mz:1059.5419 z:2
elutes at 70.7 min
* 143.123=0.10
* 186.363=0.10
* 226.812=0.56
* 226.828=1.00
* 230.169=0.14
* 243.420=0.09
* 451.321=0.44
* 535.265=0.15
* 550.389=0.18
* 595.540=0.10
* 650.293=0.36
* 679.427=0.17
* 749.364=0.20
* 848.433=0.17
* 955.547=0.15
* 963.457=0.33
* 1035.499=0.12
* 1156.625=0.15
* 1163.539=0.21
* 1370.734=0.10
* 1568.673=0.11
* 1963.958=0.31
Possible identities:
- [+304.2071]-DDDVVDAEFEEVK[+304.2071] (prob. 99%)
Mass error: +1.5 ppm
Share of listed intensity explained: 47%
Precursor neutral mass: 2117.069 Da
Annotation: 451.321 y1 | 650.293 b3 | 963.457 b6 | 1163.539 b8 | 749.364 b4 | 550.389 y2 | 679.427 y3 | 848.433 b5 | 955.547 y5 | 535.265 b2 | 1568.673 b11

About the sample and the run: Proteolytic enzyme: trypsin. MS instrument: Orbitrap Fusion Lumos.